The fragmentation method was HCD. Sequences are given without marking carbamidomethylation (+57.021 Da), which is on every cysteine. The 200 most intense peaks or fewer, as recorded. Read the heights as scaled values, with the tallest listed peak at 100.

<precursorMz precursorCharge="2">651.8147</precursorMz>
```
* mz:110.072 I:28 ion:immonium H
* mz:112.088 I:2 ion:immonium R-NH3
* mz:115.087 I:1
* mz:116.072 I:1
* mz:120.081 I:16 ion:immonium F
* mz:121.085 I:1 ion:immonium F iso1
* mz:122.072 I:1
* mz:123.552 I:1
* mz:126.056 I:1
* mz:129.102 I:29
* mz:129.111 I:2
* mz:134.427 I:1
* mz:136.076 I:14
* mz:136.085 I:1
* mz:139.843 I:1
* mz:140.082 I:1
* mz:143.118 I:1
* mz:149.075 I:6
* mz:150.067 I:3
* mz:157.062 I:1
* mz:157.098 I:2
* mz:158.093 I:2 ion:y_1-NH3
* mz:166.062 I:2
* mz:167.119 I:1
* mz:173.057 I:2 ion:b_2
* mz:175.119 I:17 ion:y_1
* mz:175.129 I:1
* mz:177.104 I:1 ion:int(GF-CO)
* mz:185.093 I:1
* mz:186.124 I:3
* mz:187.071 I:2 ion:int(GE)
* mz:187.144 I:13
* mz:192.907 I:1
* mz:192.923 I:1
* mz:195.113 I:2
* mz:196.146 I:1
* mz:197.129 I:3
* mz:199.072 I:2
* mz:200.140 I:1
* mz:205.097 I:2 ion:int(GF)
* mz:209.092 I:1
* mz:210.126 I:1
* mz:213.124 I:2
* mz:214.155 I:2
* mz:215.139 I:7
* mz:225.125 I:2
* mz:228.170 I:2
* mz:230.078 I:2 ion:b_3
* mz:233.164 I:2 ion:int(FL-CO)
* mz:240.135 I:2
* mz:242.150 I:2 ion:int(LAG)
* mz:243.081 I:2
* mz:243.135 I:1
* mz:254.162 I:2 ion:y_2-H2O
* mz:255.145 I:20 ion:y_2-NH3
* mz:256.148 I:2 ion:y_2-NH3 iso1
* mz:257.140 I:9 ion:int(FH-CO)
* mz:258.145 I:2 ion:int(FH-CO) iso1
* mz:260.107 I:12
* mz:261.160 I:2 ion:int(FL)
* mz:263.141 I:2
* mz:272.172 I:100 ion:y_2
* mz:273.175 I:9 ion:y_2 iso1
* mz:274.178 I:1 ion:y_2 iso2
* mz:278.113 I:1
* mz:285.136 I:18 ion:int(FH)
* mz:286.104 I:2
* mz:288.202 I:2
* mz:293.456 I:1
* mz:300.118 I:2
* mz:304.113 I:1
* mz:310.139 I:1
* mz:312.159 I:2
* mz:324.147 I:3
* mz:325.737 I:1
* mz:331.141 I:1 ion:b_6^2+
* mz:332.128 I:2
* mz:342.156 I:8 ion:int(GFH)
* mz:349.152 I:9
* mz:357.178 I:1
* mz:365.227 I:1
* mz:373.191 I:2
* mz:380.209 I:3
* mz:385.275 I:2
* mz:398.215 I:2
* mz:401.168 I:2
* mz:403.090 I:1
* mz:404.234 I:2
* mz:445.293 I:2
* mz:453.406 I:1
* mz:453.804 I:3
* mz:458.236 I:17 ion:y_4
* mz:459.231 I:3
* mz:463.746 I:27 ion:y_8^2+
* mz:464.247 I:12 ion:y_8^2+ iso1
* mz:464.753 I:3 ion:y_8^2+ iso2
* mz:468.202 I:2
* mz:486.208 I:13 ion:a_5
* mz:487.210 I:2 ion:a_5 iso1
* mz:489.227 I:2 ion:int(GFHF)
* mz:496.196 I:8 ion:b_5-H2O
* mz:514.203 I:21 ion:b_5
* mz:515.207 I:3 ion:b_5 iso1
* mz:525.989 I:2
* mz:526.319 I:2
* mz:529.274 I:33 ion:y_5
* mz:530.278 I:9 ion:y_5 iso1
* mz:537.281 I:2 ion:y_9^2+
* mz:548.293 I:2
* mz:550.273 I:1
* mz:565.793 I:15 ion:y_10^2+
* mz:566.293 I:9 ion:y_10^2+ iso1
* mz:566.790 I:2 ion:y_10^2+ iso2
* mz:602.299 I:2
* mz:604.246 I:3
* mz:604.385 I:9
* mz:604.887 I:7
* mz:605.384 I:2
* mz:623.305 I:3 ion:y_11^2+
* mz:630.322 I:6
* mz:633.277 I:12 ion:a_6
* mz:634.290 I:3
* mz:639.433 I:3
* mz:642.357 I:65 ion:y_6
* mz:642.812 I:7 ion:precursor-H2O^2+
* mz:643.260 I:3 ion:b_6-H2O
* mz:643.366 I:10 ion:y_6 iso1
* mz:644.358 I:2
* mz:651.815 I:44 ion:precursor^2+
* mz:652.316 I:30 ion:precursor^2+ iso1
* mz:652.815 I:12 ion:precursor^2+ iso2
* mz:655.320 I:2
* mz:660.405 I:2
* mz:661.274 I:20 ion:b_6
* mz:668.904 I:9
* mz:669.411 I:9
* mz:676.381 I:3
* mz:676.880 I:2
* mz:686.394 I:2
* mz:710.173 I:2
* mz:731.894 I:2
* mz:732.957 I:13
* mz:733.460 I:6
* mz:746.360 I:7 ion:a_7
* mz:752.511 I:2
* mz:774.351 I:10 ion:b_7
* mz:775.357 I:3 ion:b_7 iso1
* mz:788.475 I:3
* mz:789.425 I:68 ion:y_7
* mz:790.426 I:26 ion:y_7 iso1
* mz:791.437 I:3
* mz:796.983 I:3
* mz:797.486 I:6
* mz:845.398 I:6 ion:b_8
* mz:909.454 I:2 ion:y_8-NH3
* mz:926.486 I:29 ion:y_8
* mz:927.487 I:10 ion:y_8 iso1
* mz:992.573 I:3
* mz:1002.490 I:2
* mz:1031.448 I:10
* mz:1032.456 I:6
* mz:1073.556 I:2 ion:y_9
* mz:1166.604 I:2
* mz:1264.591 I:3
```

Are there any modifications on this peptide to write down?
Yes, deamidation on N2.

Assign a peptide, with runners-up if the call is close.
GN[Deamidated]GFHFLAGEPR
Confidence: very strong, 99%

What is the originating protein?
Complement component C6 (C6, P13671), residues 194 to 205.